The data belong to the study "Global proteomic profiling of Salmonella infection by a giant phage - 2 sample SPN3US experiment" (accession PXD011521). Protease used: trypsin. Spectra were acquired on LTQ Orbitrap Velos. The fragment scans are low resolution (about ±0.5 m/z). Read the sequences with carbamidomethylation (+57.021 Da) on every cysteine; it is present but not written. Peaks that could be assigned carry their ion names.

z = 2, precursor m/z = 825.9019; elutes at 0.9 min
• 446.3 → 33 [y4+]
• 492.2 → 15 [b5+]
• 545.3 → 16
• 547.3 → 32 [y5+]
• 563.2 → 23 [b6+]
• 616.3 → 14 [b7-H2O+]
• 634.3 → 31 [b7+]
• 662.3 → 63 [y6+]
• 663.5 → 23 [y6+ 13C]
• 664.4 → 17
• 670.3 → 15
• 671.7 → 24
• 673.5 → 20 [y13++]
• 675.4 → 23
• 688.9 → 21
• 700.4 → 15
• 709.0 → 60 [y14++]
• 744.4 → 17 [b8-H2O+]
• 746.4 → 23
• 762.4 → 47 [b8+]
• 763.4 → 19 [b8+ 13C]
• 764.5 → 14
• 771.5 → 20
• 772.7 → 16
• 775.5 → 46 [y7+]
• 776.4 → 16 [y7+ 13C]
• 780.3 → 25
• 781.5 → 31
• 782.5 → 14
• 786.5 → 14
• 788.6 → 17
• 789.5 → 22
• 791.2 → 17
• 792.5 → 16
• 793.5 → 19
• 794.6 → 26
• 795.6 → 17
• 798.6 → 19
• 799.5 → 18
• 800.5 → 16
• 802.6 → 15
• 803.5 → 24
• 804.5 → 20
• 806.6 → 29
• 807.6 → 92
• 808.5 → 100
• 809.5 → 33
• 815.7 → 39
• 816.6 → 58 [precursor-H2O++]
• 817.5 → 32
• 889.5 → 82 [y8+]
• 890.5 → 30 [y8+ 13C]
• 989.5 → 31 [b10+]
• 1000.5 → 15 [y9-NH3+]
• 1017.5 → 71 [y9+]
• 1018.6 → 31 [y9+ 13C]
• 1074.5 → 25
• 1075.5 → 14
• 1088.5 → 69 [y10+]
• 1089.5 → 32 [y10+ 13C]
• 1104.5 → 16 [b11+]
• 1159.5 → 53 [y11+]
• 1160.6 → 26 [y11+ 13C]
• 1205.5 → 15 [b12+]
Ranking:
1. AYAGEAAQNLDTSLAR - 0.99
Molecular formula: C69H111N21O26
Theoretical neutral mass: 1649.8009 Da
Mass error: -7.1 ppm
Share of listed intensity explained: 52%
Cleavages seen: 10 of 15
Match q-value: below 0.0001
Observed mass: 1649.789 Da
Order not fixed by the main ion series: A1-Y2, G4-E5, S13-R16